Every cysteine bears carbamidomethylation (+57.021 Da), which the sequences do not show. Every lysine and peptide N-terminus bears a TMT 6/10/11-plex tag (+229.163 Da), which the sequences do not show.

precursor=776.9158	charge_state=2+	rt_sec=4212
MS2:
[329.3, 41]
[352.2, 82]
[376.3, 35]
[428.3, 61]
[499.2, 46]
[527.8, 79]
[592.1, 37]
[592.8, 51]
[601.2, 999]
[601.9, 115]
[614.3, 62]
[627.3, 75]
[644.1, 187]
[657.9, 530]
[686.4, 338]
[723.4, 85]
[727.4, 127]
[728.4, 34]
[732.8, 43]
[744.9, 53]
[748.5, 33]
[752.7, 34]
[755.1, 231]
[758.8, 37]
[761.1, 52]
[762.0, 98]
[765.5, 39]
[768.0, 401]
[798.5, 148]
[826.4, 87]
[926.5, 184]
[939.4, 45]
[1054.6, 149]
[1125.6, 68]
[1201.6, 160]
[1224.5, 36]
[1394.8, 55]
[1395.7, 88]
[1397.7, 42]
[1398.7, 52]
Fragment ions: 352.2 y3 +IGY, 499.2 y4 +M[+15.9949], 627.3 y5 +Q, 755.1 y6 +Q, 826.4 y7 +A, 939.4 y8 +L, 1125.6 y10 +GE, 1224.5 y11 +V, 329.3 b1 +V, 428.3 b2 +V, 614.3 b4 +GE, 727.4 b5 +L, 798.5 b6 +A, 926.5 b7 +Q, 1054.6 b8 +Q, 1201.6 b9 +M[+15.9949], 768.0 p-H2O++, 728.4 b5 isotope
Possible identities:
1) VVGELAQQM[+15.9949]IGY (near certain)
Modifications: oxidation on M9 | Chemical formula: C66[13C]4H114N15[15N]O21S | Calculated mass: 1551.8170 Da | Cleavages seen: 8 of 11 | Source protein: Succinate--CoA ligase [GDP-forming] subunit beta, mitochondrial (Suclg2, Q9Z2I8) | Location: 113-124 | Protein's organism: Mus musculus | Observed mass: 1551.817 Da | Specificity: one end was not made by the enzyme | Residues the ladder does not order: G3-E4, I10-Y12

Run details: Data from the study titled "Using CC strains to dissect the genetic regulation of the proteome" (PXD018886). Source species: Mus musculus. Sample conditions: material: liver; strain: Collaborative Cross inbred strains (mixed); mixed: 10 Collaborative Cross mice of both sexes plus pooled reference channel. Enzyme used for proteolysis: trypsin. The measurements used Orbitrap Fusion Lumos as the mass spectrometer and CID for fragmentation. Fragment tolerance: 0.5 m/z.